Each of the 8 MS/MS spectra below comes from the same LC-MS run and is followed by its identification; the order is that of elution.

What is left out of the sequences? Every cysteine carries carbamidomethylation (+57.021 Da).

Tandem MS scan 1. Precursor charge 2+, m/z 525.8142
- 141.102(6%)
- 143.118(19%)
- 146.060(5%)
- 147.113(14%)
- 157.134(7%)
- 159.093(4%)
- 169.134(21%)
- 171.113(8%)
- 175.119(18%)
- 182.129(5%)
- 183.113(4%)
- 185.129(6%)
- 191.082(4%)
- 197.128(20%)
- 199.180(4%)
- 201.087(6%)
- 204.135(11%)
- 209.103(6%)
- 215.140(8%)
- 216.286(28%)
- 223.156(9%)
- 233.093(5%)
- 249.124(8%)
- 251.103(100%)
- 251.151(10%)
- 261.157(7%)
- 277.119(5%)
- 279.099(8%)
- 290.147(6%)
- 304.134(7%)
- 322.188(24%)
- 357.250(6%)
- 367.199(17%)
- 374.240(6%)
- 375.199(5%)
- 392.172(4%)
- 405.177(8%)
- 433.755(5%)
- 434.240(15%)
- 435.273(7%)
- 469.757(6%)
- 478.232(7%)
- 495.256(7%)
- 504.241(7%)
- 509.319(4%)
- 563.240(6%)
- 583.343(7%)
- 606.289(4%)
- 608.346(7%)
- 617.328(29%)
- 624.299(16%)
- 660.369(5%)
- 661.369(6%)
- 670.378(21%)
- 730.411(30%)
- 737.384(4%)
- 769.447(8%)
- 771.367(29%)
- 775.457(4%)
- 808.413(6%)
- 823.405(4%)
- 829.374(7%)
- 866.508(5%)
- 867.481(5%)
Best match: LAPVSPEPIK
Assignment confidence: 0.90
Modifications: none
Intensity explained: 11%
Measured neutral mass: 1049.614 Da
Order not shown by the fragments: L1-A2, P6-E7, P8-I9
Peak annotations: 670.38 [y6], 147.11 [y1], 769.45 [y7], 157.13 [a2], 583.34 [y5], 357.25 [y3], 185.13 [b2], 433.76 [y8++], 866.51 [y8]
Further peaks fit a co-eluting peptide: EIAEAYLGGK/2 at m/z 525.78, with 204.14 [y2], 261.16 [y3], 374.24 [y4], 608.35 [y6], 737.38 [y7]

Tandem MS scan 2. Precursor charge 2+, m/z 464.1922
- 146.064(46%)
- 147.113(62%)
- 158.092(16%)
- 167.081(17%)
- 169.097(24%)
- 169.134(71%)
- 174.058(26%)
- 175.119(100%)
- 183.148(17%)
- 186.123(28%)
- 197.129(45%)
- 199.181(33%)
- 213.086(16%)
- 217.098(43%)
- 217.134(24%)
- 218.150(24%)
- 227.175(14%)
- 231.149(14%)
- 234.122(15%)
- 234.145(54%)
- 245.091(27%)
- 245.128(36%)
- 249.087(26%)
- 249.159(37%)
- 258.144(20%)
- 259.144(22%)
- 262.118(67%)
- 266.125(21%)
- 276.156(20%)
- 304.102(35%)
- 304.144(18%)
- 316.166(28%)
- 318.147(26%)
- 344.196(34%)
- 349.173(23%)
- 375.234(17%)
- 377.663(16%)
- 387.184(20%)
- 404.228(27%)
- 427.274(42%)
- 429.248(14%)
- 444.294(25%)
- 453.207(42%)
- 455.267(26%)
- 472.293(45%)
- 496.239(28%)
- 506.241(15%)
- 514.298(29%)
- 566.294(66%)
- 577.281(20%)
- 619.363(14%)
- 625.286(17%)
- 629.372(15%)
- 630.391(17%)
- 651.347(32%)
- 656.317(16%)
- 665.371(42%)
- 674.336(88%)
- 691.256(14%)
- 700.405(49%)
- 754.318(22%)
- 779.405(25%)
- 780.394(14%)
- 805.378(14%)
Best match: (ac)-MEEFDSK
Assignment confidence: 0.99
Modifications: acetylation on the N-terminus
Intensity explained: 16%
Measured neutral mass: 926.370 Da
Order not shown by the fragments: none
Peak annotations: 147.11 [y1], 234.15 [y2], 146.06 [a1], 496.24 [y4], 174.06 [b1], 349.17 [y3], 754.32 [y6], 304.14 [y5-H2O++], 625.29 [y5], 377.66 [y6++]

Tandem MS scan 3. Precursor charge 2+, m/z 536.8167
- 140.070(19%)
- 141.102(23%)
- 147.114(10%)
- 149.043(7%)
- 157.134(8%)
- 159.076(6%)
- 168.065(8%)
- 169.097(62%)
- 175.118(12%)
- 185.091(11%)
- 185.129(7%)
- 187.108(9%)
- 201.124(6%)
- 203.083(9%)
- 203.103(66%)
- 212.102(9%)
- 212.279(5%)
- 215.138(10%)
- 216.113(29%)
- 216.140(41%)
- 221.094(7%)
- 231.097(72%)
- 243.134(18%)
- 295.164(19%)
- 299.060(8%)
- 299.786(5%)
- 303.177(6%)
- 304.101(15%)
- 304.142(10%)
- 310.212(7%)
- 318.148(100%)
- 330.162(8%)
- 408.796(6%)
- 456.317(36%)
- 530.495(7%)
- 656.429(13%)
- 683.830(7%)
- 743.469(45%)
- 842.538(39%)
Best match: TEVSSLPLVK
Assignment confidence: 0.99
Modifications: none
Intensity explained: 38%
Measured neutral mass: 1071.619 Da
Order not shown by the fragments: T1-E2, S5-L6, P7-V9
Peak annotations: 231.10 [b2], 203.10 [a2], 743.47 [y7], 842.54 [y8], 456.32 [y4], 656.43 [y6], 147.11 [y1], 330.16 [b3], 310.21 [int(PLV)]

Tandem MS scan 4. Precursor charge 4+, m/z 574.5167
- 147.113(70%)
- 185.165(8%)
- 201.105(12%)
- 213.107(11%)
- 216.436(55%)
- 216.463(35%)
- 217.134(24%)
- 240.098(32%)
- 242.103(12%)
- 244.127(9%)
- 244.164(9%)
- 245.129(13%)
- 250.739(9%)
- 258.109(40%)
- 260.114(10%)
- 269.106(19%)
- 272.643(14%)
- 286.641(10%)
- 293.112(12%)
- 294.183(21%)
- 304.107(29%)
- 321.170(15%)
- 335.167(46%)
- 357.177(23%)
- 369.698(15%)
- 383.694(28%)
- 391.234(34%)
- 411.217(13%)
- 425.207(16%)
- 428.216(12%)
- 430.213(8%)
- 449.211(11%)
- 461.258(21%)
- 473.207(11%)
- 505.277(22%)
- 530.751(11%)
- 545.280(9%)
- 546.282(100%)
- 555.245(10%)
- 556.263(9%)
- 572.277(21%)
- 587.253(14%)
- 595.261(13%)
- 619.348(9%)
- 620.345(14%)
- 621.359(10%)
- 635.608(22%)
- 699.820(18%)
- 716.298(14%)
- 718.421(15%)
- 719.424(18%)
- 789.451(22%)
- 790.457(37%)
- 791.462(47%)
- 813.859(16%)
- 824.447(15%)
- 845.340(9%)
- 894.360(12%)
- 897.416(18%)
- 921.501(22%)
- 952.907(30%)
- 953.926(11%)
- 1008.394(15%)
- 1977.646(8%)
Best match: HMRFPPMYEENSRDNPFK
Assignment confidence: 0.99
Modifications: none
Intensity explained: 35%
Measured neutral mass: 2294.038 Da
Order not shown by the fragments: H1-M2, E10-D14
Peak annotations: 147.11 [y1], 335.17 [b5++], 391.23 [y3], 952.91 [b15++], 383.69 [b6++], 505.28 [y4], 635.61 [b15+++], 572.28 [b4], 294.18 [y2], 269.11 [b2], 699.82 [y11++], 897.42 [b7], 813.86 [y13++], 425.21 [b3], 595.26 [b9++], 473.21 [int(NSRD)], 213.11 [b3++], 449.21 [b7++], 530.75 [b8++], 286.64 [b4++], 555.25 [b4-NH3]

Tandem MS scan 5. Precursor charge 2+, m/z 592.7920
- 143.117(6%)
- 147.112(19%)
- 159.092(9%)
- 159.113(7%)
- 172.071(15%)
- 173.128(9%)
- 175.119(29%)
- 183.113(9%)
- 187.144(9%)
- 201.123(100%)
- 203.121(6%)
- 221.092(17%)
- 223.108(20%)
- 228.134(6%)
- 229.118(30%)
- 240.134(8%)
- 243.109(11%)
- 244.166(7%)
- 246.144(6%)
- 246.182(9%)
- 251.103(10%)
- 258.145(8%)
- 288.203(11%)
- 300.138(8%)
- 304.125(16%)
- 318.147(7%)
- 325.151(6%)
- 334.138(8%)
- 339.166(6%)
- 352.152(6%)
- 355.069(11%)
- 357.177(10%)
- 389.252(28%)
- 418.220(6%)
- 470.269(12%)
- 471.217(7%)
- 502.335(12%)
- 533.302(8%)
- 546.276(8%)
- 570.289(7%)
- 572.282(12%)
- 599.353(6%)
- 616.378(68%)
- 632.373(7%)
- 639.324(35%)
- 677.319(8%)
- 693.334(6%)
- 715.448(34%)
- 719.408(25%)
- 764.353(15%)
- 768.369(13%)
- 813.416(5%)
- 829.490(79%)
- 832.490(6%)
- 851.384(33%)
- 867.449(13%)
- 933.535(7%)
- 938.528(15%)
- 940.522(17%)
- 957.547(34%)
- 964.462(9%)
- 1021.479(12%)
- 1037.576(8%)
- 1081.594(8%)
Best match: VSMVEPGYFR
Assignment confidence: 0.90
Modifications: none
Intensity explained: 11%
Measured neutral mass: 1183.569 Da
Order not shown by the fragments: V1-M3, P6-F9
Peak annotations: 639.32 [y5], 175.12 [y1], 768.37 [y6], 867.45 [y7], 300.14 [b3-H2O], 159.11 [a2], 318.15 [b3]
Further peaks fit a co-eluting peptide: DLQNVNITLR/2 at m/z 593.33, with 229.12 [b2], 288.20 [y2], 357.18 [b3], 389.25 [y3], 471.22 [b4], 502.34 [y4], 570.29 [b5], 616.38 [y5], 715.45 [y6], 829.49 [y7], 957.55 [y8]

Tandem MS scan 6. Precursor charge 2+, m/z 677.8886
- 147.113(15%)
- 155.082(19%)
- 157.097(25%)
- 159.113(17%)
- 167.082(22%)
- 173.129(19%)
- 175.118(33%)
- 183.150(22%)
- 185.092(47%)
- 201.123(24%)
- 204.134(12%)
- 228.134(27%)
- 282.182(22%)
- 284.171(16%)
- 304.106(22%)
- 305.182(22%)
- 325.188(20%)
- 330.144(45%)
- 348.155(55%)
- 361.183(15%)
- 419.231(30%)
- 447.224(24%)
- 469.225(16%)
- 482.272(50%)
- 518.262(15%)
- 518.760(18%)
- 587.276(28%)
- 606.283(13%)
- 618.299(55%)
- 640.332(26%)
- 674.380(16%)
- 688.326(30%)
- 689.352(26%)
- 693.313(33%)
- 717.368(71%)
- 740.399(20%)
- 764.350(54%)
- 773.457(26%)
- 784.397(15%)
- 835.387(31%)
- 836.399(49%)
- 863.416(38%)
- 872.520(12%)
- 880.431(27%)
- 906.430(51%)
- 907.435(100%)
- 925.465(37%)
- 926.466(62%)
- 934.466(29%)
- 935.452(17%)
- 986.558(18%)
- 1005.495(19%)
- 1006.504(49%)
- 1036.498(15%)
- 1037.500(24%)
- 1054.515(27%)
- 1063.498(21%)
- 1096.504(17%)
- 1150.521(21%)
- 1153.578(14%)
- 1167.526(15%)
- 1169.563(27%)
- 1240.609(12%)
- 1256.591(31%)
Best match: GTPLNVVVLNNSK
Assignment confidence: 0.90
Modifications: none
Intensity explained: 6%
Measured neutral mass: 1353.763 Da
Order not shown by the fragments: G1-L4, V8-S12
Peak annotations: 228.13 [a3], 773.46 [y7], 986.56 [y9], 674.38 [y6], 147.11 [y1], 872.52 [y8]

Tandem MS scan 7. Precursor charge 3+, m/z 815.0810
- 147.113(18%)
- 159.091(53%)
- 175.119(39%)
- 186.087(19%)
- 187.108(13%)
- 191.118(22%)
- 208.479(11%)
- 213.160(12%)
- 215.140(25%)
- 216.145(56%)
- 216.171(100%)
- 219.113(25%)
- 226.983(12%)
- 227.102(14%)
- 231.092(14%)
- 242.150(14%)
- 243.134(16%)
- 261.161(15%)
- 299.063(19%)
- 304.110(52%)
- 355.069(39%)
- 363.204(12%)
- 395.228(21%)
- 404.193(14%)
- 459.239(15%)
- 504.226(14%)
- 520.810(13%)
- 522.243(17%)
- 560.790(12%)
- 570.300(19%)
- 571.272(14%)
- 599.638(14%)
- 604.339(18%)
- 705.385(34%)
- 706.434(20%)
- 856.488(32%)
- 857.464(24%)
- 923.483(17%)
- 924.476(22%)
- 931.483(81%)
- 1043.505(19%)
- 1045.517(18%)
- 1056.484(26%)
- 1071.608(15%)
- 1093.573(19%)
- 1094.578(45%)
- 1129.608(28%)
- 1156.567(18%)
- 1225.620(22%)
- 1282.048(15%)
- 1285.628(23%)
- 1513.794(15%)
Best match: IWRDTANWLEINPETGAISTR
Assignment confidence: 0.90
Modifications: none
Intensity explained: 26%
Measured neutral mass: 2442.221 Da
Order not shown by the fragments: I1-W8, P13-E14, G16-I18, S19-T20
Peak annotations: 931.48 [y9], 159.09 [Imm-W], 175.12 [y1], 705.39 [y7], 1285.63 [b10], 1043.51 [b8], 604.34 [y6], 1156.57 [b9], 1045.52 [y10], 242.15 [int(GAI)], 363.20 [y3]

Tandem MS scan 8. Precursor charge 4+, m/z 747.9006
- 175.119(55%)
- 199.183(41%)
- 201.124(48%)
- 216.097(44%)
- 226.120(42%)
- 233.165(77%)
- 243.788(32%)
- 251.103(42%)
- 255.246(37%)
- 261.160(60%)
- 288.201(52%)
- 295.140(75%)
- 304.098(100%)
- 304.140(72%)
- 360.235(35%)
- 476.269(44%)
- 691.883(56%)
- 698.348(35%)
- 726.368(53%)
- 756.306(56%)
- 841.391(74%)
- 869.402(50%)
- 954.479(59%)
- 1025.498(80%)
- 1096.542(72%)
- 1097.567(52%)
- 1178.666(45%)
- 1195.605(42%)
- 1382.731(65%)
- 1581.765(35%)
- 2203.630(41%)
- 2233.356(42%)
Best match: ILQHVLQHAVAGDPQSVVAAIDSYSLEK
Assignment confidence: 0.90
Modifications: none
Intensity explained: 34%
Measured neutral mass: 2987.573 Da
Order not shown by the fragments: I1-D13, P14-V17, S23-Y24, S25-K28
Peak annotations: 1025.50 [y9], 841.39 [y7], 1096.54 [y10], 1382.73 [b13], 954.48 [y8], 691.88 [b13++], 726.37 [y6], 476.27 [y4], 1195.61 [y11], 199.18 [a2]

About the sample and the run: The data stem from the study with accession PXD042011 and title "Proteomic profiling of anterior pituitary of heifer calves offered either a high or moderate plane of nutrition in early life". The sample was taken from Bos taurus. Conditions of this sample: material: anterior pituitary; time: 21 weeks of age. Protease used: trypsin. The fragmentation method was HCD, and the measurements were made on Q Exactive HF.